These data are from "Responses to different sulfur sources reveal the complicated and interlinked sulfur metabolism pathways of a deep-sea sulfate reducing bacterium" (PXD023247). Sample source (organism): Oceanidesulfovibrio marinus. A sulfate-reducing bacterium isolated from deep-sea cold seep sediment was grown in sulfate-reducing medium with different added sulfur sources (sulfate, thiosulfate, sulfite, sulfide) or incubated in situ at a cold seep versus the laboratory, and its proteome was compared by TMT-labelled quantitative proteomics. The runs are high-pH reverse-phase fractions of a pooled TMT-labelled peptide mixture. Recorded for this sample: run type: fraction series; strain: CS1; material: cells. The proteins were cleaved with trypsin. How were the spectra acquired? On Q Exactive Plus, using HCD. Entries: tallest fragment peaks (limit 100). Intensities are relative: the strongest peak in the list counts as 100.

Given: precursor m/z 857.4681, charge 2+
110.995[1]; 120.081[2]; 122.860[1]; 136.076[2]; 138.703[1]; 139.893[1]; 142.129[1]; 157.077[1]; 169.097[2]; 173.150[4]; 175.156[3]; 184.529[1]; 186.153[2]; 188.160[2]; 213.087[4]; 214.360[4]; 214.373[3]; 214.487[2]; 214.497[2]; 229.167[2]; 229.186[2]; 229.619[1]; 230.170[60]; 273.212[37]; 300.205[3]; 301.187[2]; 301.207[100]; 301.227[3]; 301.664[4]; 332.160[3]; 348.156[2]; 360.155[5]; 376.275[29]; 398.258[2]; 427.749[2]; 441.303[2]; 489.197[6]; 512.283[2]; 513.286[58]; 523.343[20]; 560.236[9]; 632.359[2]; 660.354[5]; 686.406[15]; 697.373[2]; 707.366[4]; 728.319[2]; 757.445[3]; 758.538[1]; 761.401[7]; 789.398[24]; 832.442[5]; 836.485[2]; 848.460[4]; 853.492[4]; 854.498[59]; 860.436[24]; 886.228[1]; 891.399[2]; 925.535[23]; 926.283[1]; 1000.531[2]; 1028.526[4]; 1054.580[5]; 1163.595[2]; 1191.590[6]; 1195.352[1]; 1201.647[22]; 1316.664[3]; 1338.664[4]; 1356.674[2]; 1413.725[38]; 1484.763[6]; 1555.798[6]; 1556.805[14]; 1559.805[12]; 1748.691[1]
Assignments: 376.275 (y(1) +K[+229.1629]), 523.343 (y(2) +F), 686.406 (y(3) +Y), 757.445 (y(4) +A), 854.498 (y(5) +P), 427.749 (y(5)++), 925.535 (y(6) +A), 1054.580 (y(7) +E), 1201.647 (y(8) +F), 1316.664 (y(9) +D), 1413.725 (y(10) +P), 707.366 (y(10)++), 301.207 (b(1) +[+229.1629]-A), 398.258 (b(2) +P), 513.286 (b(3) +D), 660.354 (b(4) +F), 789.398 (b(5) +E), 860.436 (b(6) +A), 1028.526 (b(8) +PA), 1191.590 (b(9) +Y), 1338.664 (b(10) +F), 273.212 (a(1)), 632.359 (a(4)), 761.401 (a(5)), 832.442 (a(6)), 1000.531 (a(8)), 1163.595 (a(9)), 848.460 (parent-H2O++), 169.097 (internal-AP), 213.087 (internal-PD), 332.160 (internal-PAY), 348.156 (internal-FEA), 360.155 (internal-PDF), 489.197 (internal-PDFE), 560.236 (internal-PDFEA), 120.081 (immonium F), 136.076 (immonium Y), 230.170 (cleaved tag)
Possible peptides: {"[+229.1629]-APDFEAPAYFK[+229.1629]": 0.99}
Mods: a TMT 6/10/11-plex tag on the N-terminus and a TMT 6/10/11-plex tag on K11; Monoisotopic mass: 1712.9180 Da; Precursor error: +2.2 ppm; Explained intensity: 85%; From protein: Alkyl hydroperoxide reductase C (DQK91_16965, A0A6P1ZCI2); Position in protein: 46-56